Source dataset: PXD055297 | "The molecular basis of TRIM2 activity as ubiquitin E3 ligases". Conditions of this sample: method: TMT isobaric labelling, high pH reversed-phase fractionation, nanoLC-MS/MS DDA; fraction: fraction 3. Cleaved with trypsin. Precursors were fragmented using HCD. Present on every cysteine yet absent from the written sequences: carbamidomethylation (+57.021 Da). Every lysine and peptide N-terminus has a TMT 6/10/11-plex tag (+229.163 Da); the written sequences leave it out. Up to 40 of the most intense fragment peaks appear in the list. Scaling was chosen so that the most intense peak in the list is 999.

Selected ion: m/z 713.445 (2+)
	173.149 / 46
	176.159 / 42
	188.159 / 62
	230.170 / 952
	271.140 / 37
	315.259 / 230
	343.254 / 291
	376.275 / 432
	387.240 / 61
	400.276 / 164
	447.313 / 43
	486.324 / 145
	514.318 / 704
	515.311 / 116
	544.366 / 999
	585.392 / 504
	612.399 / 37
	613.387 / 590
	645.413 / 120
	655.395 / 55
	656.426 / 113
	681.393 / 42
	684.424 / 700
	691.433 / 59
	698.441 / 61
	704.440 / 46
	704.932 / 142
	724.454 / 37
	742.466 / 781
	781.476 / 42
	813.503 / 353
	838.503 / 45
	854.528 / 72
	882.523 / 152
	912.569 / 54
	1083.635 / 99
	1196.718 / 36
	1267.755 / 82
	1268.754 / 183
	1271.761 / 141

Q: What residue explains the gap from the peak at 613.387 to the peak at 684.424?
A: The difference is 71.037, which corresponds to alanine (A), residue mass 71.037.

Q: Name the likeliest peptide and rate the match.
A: LGNVAPTPAK, 99%

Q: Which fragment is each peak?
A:
m/z 376.28: y_1+
m/z 447.31: y_2+
m/z 544.37: y_3+
m/z 645.41: y_4+
m/z 742.47: y_5+
m/z 813.50: y_6+
m/z 912.57: y_7+
m/z 1083.64: y_9+
m/z 343.25: b_1+
m/z 400.28: b_2+
m/z 514.32: b_3+
m/z 613.39: b_4+
m/z 684.42: b_5+
m/z 781.48: b_6+
m/z 882.52: b_7+
m/z 724.45: y_5-H2O+
m/z 315.26: a_1+
m/z 486.32: a_3+
m/z 585.39: a_4+
m/z 656.43: a_5+
m/z 854.53: a_7+
m/z 704.44: parent-H2O++
m/z 704.93: parent-NH3++
m/z 271.14: int GNV
m/z 230.17: whole tag

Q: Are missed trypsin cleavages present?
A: None were missed.

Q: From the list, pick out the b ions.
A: b1, b2, b3, b4, b5, b6 and b7.

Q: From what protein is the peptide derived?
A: Treacle protein (Tcof1, O08784, Mus musculus), residues 242 to 251.